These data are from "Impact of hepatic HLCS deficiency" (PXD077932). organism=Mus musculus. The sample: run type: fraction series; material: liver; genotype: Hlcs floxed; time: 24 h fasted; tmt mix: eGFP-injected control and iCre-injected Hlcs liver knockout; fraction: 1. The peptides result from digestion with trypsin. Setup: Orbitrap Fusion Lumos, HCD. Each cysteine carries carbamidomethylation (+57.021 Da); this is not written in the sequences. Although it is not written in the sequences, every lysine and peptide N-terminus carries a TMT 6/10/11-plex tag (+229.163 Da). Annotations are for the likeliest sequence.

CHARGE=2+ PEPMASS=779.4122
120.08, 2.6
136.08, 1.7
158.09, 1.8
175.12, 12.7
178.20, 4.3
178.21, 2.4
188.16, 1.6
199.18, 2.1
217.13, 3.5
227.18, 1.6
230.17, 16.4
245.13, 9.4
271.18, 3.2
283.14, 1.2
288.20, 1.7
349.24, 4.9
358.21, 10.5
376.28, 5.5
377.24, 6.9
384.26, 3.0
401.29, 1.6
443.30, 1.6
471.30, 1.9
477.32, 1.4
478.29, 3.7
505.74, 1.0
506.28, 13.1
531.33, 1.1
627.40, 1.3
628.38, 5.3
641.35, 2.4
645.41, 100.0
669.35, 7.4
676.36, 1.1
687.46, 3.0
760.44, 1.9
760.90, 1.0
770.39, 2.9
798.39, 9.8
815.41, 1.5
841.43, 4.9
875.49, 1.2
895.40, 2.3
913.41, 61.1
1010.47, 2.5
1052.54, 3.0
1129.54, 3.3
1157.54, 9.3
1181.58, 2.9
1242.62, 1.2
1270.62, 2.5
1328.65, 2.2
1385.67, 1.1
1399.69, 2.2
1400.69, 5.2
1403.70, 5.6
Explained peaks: {"645.41": "y5", "913.41": "b5", "230.17": "cleaved tag", "506.28": "b2", "175.12": "y1", "358.21": "internal PFL", "798.39": "b4", "245.13": "internal PF", "1157.54": "b7", "669.35": "b3", "377.24": "b1", "628.38": "y5-NH3", "349.24": "a1", "478.29": "a2", "217.13": "internal PF-CO", "1129.54": "a7", "271.18": "y2-NH3", "1052.54": "y8", "384.26": "y3-NH3", "770.39": "a4", "1181.58": "y9", "120.08": "imm(F)", "1010.47": "b6", "1270.62": "b8", "641.35": "a3", "895.40": "b5-H2O", "199.18": "internal LI-CO", "471.30": "internal PFLI", "760.44": "y6", "158.09": "y1-NH3", "288.20": "y2", "136.08": "imm(Y)", "227.18": "internal LI", "401.29": "y3", "1242.62": "a8", "531.33": "y4-NH3"}
Proposed peptides:
* FEYEDPFLIR [firm]
Molecular formula: C72[13C]4H109N14[15N]O20
Theoretical neutral mass: 1556.8078 Da
Precursor mass error: +1.3 ppm
Share of listed intensity explained: 87%